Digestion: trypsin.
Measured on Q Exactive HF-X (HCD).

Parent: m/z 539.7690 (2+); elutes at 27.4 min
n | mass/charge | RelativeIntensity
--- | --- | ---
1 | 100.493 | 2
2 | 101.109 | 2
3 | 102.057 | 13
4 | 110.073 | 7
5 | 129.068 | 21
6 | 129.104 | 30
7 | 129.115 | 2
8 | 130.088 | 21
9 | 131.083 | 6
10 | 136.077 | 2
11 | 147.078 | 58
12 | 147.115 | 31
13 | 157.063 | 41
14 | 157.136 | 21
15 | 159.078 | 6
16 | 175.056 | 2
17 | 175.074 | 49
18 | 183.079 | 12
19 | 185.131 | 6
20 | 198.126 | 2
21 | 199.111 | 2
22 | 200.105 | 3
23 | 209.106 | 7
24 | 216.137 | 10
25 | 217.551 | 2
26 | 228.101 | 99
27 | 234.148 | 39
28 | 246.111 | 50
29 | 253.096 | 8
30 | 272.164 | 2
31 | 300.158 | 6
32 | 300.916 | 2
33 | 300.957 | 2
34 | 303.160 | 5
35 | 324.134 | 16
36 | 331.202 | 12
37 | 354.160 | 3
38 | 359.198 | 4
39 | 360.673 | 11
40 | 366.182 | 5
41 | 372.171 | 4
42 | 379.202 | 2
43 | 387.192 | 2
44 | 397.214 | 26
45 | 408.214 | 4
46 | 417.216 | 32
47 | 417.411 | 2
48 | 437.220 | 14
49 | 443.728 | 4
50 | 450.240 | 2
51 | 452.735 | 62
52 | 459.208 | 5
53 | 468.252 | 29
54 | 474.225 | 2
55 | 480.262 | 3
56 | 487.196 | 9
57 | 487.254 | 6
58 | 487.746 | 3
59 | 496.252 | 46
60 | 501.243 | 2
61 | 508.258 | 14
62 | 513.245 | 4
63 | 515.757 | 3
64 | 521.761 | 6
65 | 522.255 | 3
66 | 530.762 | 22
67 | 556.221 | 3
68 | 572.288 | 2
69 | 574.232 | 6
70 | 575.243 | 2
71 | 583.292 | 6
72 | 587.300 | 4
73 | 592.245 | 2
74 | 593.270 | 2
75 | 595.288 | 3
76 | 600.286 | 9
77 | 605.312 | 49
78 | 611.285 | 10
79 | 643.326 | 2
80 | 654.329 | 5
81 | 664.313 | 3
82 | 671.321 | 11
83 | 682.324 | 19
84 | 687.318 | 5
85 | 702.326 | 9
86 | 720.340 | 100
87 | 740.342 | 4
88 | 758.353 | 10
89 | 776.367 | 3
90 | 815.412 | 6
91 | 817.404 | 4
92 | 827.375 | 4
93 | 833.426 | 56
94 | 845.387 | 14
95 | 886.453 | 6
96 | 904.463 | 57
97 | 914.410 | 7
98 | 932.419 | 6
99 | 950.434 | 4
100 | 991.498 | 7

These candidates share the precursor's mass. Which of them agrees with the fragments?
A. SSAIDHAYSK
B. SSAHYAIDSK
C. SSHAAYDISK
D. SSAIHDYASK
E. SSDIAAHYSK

Answer: A

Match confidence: confident
Fragment assignments: {"imm K": 101.109, "imm H": 110.073, "y1-H2O+": 129.104, "y1-NH3+": 130.088, "internal SA-CO": 131.083, "imm Y": 136.077, "a2+": 147.078, "y1+": 147.115, "b2-H2O+": 157.063, "internal AI-CO": 157.136, "internal SA": 159.078, "b2+": 175.074, "internal AI": 185.131, "internal HA": 209.106, "y2-H2O+": 216.137, "b3-H2O+": 228.101, "y2+": 234.148, "b3+": 246.111, "internal DH": 253.096, "internal SAI": 272.164, "internal AID": 300.158, "y5++": 303.160, "internal DHA": 324.134, "a4+": 331.202, "b4+": 359.198, "y6++": 360.673, "internal IDH": 366.182, "internal HAY": 372.171, "y3-H2O+": 379.202, "internal SAID": 387.192, "y3+": 397.214, "y7-H2O++": 408.214, "y7++": 417.216, "internal AIDH": 437.220, "y8-H2O++": 443.728, "y4-H2O+": 450.240, "y8++": 452.735, "internal HAYS": 459.208, "y4+": 468.252, "b5+": 474.225, "internal DHAY": 487.196, "y9++": 496.252, "precursor-H2O++": 530.762, "a6+": 583.292, "y5-H2O+": 587.300, "b6-H2O+": 593.270, "y5+": 605.312, "b6+": 611.285, "a7+": 654.329, "b7-H2O+": 664.313, "b7+": 682.324, "y6-H2O+": 702.326, "y6+": 720.340, "y7-H2O+": 815.412, "b8-H2O+": 827.375, "y7+": 833.426, "b8+": 845.387, "y8-H2O+": 886.453, "y8+": 904.463, "b9-H2O+": 914.410, "b9+": 932.419, "y9+": 991.498}